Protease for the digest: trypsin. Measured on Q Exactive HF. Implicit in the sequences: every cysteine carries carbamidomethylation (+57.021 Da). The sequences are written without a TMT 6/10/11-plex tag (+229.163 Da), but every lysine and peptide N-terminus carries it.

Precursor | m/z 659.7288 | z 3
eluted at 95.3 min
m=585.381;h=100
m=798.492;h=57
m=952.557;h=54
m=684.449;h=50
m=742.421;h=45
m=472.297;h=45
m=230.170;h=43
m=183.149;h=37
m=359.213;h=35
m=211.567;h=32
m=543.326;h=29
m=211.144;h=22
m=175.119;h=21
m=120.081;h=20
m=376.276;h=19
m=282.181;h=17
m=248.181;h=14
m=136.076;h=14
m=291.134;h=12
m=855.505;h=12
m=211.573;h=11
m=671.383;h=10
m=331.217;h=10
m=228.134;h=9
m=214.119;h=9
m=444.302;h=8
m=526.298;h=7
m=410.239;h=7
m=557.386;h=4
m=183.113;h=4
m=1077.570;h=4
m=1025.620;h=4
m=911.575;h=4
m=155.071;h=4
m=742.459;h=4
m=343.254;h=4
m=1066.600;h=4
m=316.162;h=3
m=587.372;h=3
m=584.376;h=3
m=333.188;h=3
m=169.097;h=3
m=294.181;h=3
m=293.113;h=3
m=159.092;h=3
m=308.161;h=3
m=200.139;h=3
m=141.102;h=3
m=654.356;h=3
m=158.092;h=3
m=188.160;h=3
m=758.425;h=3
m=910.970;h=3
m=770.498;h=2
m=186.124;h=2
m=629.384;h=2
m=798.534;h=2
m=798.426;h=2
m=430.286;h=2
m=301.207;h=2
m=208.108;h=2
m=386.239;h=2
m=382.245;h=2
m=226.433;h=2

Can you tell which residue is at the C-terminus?
Residue: arginine (R).

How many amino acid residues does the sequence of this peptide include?
The peptide has 16 residues.

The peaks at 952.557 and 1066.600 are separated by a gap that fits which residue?
The step is 114.043; asparagine (N) has residue mass 114.043 and matches it.

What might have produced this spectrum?
ELLVNLNPIAQPLASR
Est. probability: 99%
Next best: n/a

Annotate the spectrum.
* 158.09 = y1-NH3
* 175.12 = y1
* 183.15 = PI-CO internal
* 186.12 = VN-CO internal
* 200.14 = NL-CO internal
* 211.14 = PI internal
* 214.12 = VN internal
* 228.13 = NL internal
* 230.17 = intact tag
* 282.18 = PIA internal
* 316.16 = y3-NH3
* 331.22 = a1
* 333.19 = y3
* 359.21 = b1
* 410.24 = PIAQ internal
* 444.30 = a2
* 472.30 = b2
* 526.30 = y5-NH3
* 543.33 = y5
* 557.39 = a3
* 585.38 = b3
* 654.36 = y6-NH3
* 671.38 = y6
* 684.45 = b4
* 742.42 = y7
* 770.50 = a5
* 798.49 = b5
* 855.51 = y8
* 911.58 = b6
* 952.56 = y9
* 1025.62 = b7
* 1066.60 = y10

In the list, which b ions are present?
b1, b2, b3, b4, b5, b6 and b7.

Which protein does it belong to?
H/ACA ribonucleoprotein complex subunit 2 (Nhp2, Q9CRB2), residues 26 to 41.